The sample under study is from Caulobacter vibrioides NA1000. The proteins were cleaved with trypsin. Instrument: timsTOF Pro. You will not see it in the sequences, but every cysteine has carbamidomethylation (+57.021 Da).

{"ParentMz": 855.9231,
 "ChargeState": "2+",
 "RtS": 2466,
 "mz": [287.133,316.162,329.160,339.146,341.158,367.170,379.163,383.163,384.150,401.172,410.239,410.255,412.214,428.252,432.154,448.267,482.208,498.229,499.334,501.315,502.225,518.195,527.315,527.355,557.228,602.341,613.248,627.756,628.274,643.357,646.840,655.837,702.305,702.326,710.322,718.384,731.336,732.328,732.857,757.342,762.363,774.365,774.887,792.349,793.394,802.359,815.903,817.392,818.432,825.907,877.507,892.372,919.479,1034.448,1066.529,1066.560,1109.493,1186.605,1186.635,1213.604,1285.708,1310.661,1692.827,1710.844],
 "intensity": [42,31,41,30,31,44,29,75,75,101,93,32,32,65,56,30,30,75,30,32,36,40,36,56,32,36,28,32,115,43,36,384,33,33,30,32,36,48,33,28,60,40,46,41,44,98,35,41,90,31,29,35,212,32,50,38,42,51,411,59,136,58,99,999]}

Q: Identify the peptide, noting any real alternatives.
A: AGTGNPFFTTDTAAALR (confident, 99%)

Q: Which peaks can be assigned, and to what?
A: parent at 1710.844, y12 2+ at 655.837, y9 at 919.479, b7-NH3 at 628.274, b5 at 401.172, y8 at 818.432, b5-NH3 at 384.150, b5-H2O at 383.163, b6 at 498.229, y11 at 1213.604, y12 at 1310.661, b4 at 287.133, b11 at 1109.493, b8 at 792.349, b8-H2O at 774.365, y10 at 1066.560, y12-H2O 2+ at 646.840, y14-NH3 2+ at 732.857, y5 at 501.315

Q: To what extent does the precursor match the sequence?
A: Calculated m/z: 855.9259; error: -3.3 ppm.

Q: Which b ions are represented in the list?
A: b4, b5, b6, b8 and b11.

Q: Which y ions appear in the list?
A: y5, y8, y9, y10, y11 and y12.

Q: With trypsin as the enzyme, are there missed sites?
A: Zero missed sites.